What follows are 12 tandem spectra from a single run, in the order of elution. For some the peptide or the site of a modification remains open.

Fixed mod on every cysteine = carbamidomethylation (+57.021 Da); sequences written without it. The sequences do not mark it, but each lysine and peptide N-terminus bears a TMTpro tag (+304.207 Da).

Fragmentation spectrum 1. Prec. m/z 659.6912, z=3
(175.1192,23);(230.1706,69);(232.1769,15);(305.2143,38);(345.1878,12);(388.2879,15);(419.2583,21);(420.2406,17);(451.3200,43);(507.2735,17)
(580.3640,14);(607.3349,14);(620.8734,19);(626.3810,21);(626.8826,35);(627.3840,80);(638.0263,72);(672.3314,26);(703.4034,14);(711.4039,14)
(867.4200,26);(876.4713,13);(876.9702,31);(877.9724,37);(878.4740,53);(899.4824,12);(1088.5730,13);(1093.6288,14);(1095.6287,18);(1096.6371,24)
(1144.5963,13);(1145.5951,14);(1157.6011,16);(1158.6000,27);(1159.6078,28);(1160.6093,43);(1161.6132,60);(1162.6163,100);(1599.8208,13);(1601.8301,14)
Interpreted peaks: 175.1192 = y1 +R; 507.2735 = b2 +SD; 620.8734 = b6++; 345.1878 = y3-CH4SO; 672.3314 = y6-CH4SO; 711.4039 = b8-NH3++; 638.0263 = precursor-CH4SO+++; 305.2143 = tag ion
Peptide: SDTVTKPTESM(ox)R isolated at M+1
Est. probability: 40%
Runners-up: none close

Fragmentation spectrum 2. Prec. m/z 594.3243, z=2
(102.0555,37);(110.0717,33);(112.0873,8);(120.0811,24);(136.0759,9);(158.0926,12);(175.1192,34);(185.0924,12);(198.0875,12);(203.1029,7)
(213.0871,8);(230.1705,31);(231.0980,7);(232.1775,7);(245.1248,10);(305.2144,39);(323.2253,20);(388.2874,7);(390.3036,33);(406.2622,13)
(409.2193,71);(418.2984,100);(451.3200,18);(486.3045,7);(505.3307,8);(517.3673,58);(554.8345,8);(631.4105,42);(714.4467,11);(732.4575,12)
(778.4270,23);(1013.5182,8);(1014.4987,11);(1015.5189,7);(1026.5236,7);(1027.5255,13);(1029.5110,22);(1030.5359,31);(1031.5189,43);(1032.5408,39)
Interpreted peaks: 175.1192 = y1 +R; 409.2193 = y3 +FS; 406.2622 = b1 +T; 505.3307 = b2 +V; 778.4270 = b5 +SAD; 158.0926 = y1-NH3; 245.1248 = y2-NH3; 112.0873 = immonium R-NH3; 120.0811 = immonium F; 305.2144 = tag ion
Peptide: TVSADFSR isolated at M+1
Est. probability: 95%
Runners-up: none close
Molecular formula: C45[13C]7H84N12[15N]2O17

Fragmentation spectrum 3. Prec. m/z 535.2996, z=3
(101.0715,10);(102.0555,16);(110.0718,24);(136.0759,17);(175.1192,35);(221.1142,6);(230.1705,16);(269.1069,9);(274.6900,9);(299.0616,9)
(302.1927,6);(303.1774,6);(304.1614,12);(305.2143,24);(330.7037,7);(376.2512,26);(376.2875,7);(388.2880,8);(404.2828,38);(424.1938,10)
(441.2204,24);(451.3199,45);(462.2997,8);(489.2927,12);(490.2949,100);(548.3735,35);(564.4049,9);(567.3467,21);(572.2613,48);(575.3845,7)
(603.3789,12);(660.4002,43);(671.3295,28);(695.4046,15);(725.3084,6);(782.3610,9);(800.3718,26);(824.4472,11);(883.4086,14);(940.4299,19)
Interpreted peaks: 451.3199 = y1 +K; 548.3735 = y2 +P; 274.6900 = y2++; 404.2828 = b1 +V; 567.3467 = b2 +Y; 695.4046 = b3 +Q; 824.4472 = b4 +E; 376.2875 = a1; 101.0715 = immonium Q; 102.0555 = immonium E; 136.0759 = immonium Y; 305.2143 = tag ion
Peptide: VYQEACPK isolated at M+1
Est. probability: 99%
Runners-up: none close
Molecular formula: C59[13C]14H117N13[15N]4O20S

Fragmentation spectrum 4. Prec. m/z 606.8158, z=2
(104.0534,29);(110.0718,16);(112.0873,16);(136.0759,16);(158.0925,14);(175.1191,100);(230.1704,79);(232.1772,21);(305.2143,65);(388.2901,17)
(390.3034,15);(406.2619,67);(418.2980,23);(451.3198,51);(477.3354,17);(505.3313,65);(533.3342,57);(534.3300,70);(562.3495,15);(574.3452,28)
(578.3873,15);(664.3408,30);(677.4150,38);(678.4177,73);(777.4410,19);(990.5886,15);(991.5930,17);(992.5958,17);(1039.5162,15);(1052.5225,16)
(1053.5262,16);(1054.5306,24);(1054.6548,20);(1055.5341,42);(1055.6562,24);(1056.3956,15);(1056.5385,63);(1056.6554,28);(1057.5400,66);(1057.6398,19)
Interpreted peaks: none made
Peptide: none found

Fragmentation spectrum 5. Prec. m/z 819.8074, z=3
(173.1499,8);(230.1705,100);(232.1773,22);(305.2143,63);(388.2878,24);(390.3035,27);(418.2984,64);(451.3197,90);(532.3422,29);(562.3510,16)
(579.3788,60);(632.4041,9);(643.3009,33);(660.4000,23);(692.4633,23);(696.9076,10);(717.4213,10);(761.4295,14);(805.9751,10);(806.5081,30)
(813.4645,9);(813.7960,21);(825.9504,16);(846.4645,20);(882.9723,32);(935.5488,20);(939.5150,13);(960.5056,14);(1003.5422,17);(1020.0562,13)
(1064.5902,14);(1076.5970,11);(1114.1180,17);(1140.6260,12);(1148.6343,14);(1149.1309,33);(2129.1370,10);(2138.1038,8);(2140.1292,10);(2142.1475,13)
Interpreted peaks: 451.3197 = y1 +K; 579.3788 = y2 +Q; 692.4633 = y3 +I; 806.5081 = y4 +N; 935.5488 = y5 +E; 1064.5902 = y6 +E; 805.9751 = y8++ +NK; 1020.0562 = y12++; 418.2984 = b1 +L; 532.3422 = b2 +N; 660.4000 = b3 +Q; 717.4213 = b4 +G; 846.4645 = b5 +E; 960.5056 = b6 +N; 696.9076 = b7++ +K; 761.4295 = b8++ +E; 825.9504 = b9++ +E; 882.9723 = b10++ +N; 939.5150 = b11++ +I; 1003.5422 = b12++ +Q; 562.3510 = y2-NH3; 390.3035 = a1; 632.4041 = a3; 813.4645 = precursor-H2O+++; 813.7960 = precursor-NH3+++; 305.2143 = tag ion
Peptide: LNQGENKEENIQK isolated at M+1
Est. probability: 99%
Runners-up: none close
Molecular formula: C87[13C]21H181N23[15N]6O34

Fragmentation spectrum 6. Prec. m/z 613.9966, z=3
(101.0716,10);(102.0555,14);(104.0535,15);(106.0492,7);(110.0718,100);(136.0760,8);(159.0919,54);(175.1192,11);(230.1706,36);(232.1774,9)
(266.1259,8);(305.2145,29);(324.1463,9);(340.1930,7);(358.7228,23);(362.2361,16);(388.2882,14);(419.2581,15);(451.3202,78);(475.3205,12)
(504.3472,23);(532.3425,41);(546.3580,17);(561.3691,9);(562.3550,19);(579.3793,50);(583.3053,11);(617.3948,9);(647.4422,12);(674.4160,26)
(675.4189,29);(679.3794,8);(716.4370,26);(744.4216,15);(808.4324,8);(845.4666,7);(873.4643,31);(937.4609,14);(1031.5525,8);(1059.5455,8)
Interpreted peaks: 451.3202 = y1 +K; 579.3793 = y2 +Q; 716.4370 = y3 +H; 358.7228 = y3++; 1031.5525 = y5 +EW; 362.2361 = b1 +G; 419.2581 = b2 +G; 532.3425 = b3 +I; 679.3794 = b4 +M(ox); 937.4609 = b6 +EE; 561.3691 = y2-H2O; 562.3550 = y2-NH3; 744.4216 = b5-CH4SO; 873.4643 = b6-CH4SO; 1059.5455 = b7-CH4SO; 504.3472 = a3; 266.1259 = int(HQ); 324.1463 = int(WH); 101.0716 = immonium Q; 102.0555 = immonium E; 104.0535 = immonium M; 110.0718 = immonium H; 159.0919 = immonium W; 305.2145 = tag ion
Peptide: GGIM(ox)EEWHQK isolated at M+1
Est. probability: 99%
Runners-up: none close
Molecular formula: C69[13C]14H129N17[15N]4O23S

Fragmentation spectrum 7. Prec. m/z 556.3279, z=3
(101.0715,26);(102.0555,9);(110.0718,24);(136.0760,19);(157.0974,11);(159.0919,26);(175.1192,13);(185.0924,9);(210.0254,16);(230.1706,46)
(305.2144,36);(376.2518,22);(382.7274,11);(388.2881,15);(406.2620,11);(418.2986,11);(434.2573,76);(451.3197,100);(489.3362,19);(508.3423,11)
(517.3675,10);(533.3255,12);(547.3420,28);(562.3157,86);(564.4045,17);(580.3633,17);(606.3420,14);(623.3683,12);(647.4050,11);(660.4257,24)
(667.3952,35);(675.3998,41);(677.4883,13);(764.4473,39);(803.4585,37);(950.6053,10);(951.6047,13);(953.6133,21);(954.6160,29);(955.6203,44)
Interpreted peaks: 451.3197 = y1 +K; 580.3633 = y2 +E; 667.3952 = y3 +S; 764.4473 = y4 +P; 382.7274 = y4++; 434.2573 = b1 +E; 562.3157 = b2 +Q; 675.3998 = b3 +L; 803.4585 = b4 +Q; 406.2620 = a1; 647.4050 = a3; 157.0974 = int(PS-CO); 185.0924 = int(PS); 101.0715 = immonium Q; 102.0555 = immonium E; 305.2144 = tag ion
Peptide: EQLQVPSEK isolated at M+1
Est. probability: 99%
Runners-up: none close
Molecular formula: C61[13C]14H126N14[15N]4O23

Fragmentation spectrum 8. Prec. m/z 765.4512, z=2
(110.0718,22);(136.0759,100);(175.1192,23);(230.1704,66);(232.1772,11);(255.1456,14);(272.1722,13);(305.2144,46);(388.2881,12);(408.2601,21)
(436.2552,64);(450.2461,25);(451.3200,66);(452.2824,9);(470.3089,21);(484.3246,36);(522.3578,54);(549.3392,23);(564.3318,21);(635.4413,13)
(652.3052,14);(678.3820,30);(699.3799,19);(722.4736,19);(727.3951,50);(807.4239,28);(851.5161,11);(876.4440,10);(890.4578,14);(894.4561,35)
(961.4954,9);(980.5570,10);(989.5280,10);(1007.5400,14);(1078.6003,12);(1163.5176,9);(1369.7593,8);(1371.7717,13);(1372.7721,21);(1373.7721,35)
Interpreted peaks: 451.3200 = y1 +K; 522.3578 = y2 +A; 635.4413 = y3 +I; 722.4736 = y4 +S; 851.5161 = y5 +E; 980.5570 = y6 +E; 436.2552 = b1 +M; 549.3392 = b2 +L; 678.3820 = b3 +E; 807.4239 = b4 +E; 894.4561 = b5 +S; 1007.5400 = b6 +I; 876.4440 = b5-H2O; 989.5280 = b6-H2O; 408.2601 = a1; 305.2144 = tag ion
Peptide: MLEESIAK isolated at M+1
Est. probability: 99%
Runners-up: none close
Molecular formula: C55[13C]14H119N11[15N]4O20S

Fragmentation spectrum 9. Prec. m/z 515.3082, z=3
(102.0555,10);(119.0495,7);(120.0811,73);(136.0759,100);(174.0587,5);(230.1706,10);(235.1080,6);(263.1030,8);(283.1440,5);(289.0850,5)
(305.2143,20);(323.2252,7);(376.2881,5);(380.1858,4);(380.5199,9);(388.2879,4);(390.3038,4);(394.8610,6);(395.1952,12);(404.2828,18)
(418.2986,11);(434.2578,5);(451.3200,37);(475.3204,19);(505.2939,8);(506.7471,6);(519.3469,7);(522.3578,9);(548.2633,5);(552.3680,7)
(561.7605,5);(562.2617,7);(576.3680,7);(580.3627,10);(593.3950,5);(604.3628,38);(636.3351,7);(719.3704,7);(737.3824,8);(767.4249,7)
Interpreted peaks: 451.3200 = y1 +K; 580.3627 = y2 +E; 434.2578 = b1 +E; 505.2939 = b2 +A; 636.3351 = b3 +M; 737.3824 = b4 +T; 719.3704 = b4-H2O; 102.0555 = immonium E; 305.2143 = tag ion
Peptide: EAMTLIEK isolated at M+1
Est. probability: 99%
Runners-up: none close
Molecular formula: C56[13C]14H121N11[15N]4O20S

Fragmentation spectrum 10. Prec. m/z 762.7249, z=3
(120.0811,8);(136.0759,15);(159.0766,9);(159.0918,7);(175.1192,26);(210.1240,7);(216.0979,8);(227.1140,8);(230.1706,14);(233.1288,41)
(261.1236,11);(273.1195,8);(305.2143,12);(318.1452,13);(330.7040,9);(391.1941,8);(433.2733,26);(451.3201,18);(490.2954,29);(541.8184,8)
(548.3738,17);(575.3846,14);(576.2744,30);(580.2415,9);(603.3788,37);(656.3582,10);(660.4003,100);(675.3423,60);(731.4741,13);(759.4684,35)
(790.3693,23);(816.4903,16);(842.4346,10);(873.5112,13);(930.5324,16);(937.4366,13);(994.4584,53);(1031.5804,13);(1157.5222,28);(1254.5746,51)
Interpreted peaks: 175.1192 = y1 +R; 391.1941 = y3 +SE; 576.2744 = y5 +GQ; 675.3423 = y6 +V; 790.3693 = y7 +D; 937.4366 = y8 +F; 994.4584 = y9 +G; 1157.5222 = y10 +Y; 1254.5746 = y11 +P; 433.2733 = b1 +Q; 490.2954 = b2 +G; 603.3788 = b3 +L; 660.4003 = b4 +G; 759.4684 = b5 +V; 816.4903 = b6 +G; 873.5112 = b7 +G; 930.5324 = b8 +G; 1031.5804 = b9 +T; 575.3846 = a3; 731.4741 = a5; 159.0766 = int(GT); 216.0979 = int(QS); 233.1288 = int(PY-CO); 261.1236 = int(PY); 273.1195 = int(GQS); 318.1452 = int(PYG); 580.2415 = int(PYGFD); 120.0811 = immonium F; 136.0759 = immonium Y; 305.2143 = tag ion
Peptide: QGLGVGGGTPYGFDVGQSER isolated at M+1
Est. probability: 99%
Runners-up: none close
Molecular formula: C93[13C]7H154N26[15N]2O33

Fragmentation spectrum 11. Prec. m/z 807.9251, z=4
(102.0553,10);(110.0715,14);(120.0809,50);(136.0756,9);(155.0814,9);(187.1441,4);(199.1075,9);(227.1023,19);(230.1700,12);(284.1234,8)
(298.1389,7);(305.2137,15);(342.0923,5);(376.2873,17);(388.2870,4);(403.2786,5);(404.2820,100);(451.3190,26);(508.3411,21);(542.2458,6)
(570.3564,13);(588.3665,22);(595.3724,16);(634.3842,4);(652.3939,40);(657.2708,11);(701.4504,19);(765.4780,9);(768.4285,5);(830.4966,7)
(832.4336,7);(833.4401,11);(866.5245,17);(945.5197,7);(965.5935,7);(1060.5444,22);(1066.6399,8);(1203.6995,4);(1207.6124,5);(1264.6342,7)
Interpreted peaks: 451.3190 = y1 +K; 508.3411 = y2 +G; 595.3724 = y3 +S; 652.3939 = y4 +G; 765.4780 = y5 +L; 866.5245 = y6 +T; 965.5935 = y7 +V; 1066.6399 = y8 +T; 1203.6995 = y9 +H; 404.2820 = b1 +V; 588.3665 = b3 +PS; 701.4504 = b4 +L; 830.4966 = b5 +E; 945.5197 = b6 +D; 1060.5444 = b7 +D; 1207.6124 = b8 +F; 1264.6342 = b9 +G; 634.3842 = y4-H2O; 570.3564 = b3-H2O; 376.2873 = a1; 155.0814 = int(GP); 199.1075 = int(PE-CO); 227.1023 = int(PE); 284.1234 = int(GPE); 298.1389 = int(PEA); 542.2458 = int(PSLED); 657.2708 = int(PSLEDD); 102.0553 = immonium E; 110.0715 = immonium H; 120.0809 = immonium F; 136.0756 = immonium Y; 305.2137 = tag ion
Peptide: VPSLEDDFGPEAGEYLHTVTLGSGK isolated at M+2
Est. probability: 99%
Runners-up: none close
Molecular formula: C132[13C]14H226N30[15N]4O47

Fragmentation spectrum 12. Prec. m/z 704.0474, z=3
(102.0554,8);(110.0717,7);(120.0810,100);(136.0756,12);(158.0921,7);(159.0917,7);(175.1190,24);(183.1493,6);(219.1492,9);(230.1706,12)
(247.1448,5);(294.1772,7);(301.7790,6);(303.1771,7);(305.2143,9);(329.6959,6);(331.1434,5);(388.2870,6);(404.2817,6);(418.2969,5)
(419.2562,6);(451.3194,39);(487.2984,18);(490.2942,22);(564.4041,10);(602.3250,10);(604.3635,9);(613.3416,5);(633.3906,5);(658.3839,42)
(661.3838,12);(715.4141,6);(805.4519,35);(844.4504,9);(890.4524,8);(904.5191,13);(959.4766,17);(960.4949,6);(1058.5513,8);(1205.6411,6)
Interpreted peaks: 175.1190 = y1 +R; 303.1771 = y3 +AG; 487.2984 = y5 +AI; 602.3250 = y6 +D; 715.4141 = y7 +I; 844.4504 = y8 +E; 959.4766 = y9 +D; 1058.5513 = y10 +V; 419.2562 = b1 +N; 490.2942 = b2 +A; 658.3839 = b4 +PA; 805.4519 = b5 +F; 904.5191 = b6 +V; 158.0921 = y1-NH3; 219.1492 = int(FV-CO); 247.1448 = int(FV); 102.0554 = immonium E; 120.0810 = immonium F; 305.2143 = tag ion
Peptide: NAPAFVFVDEIDAIAGR isolated at M+1
Est. probability: 99%
Runners-up: none close
Molecular formula: C90[13C]7H150N22[15N]2O28

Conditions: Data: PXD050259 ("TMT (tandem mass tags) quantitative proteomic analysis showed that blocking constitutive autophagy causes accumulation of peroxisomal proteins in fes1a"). Taxonomy: Arabidopsis thaliana. The sample: material: seedlings; medium: MS solid medium. Proteolysis: trypsin. Setup: Q Exactive HF, HCD.